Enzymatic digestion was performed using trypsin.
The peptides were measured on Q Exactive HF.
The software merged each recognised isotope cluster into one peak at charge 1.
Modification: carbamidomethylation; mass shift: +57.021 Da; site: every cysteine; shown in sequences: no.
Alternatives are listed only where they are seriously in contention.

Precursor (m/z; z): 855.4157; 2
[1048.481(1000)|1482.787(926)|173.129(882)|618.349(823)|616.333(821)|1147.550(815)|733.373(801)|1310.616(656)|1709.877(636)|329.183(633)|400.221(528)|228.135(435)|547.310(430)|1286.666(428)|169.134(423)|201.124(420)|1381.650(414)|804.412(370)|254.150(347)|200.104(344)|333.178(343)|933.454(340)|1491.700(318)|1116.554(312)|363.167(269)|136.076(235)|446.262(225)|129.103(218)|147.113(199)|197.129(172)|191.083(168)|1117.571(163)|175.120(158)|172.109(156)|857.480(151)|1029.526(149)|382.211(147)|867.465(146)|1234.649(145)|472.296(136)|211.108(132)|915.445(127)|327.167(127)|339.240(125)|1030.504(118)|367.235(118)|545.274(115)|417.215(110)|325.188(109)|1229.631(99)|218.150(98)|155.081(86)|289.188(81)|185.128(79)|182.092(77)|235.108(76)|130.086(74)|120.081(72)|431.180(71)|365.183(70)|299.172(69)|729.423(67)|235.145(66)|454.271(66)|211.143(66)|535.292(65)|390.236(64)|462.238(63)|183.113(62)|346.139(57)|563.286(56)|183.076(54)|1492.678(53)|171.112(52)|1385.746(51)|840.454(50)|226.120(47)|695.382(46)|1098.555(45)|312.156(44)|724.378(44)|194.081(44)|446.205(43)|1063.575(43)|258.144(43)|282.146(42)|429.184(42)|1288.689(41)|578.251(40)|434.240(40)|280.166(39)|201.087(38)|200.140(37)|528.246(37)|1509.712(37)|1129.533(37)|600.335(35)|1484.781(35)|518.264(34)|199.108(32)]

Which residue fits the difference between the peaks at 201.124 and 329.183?
The spacing comes out at 128.059. That corresponds to glutamine (Q), residue mass 128.059.

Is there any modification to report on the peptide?
Yes. Present: deamidation on N10.

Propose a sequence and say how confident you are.
TVQAYVDEAN[+0.9840]ATLGEK, probability 0.99

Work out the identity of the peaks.
- y1-H2O, 129.103
- y1-NH3, 130.086
- immonium Y, 136.076
- y1, 147.113
- internal-LG, 171.112
- internal-QA-CO, 172.109
- a2, 173.129
- internal-EA-H2O, 183.076
- b2-H2O, 183.113
- internal-QA, 200.104
- internal-VQ-CO, 200.140
- internal-EA, 201.087
- b2, 201.124
- internal-VQ, 228.135
- internal-AY, 235.108
- y2-H2O, 258.144
- internal-VQA, 299.172
- b3-NH3, 312.156
- b3, 329.183
- y3, 333.178
- internal-QAY, 363.167
- b4-H2O, 382.211
- b4, 400.221
- y4, 446.262
- internal-VQAY, 462.238
- a5, 535.292
- b5-H2O, 545.274
- y5, 547.310
- b5, 563.286
- y6-H2O, 600.335
- y6, 618.349
- y7, 733.373
- y8, 804.412
- y9-H2O, 915.445
- y9, 933.454
- y10, 1048.481
- y11-H2O, 1129.533
- y11, 1147.550
- y12, 1310.616
- y13, 1381.650
- y14-H2O, 1491.700
- y14-NH3, 1492.678
- y14, 1509.712

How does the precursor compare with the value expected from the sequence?
Calculated m/z 855.4151 implies an error of +0.8 ppm.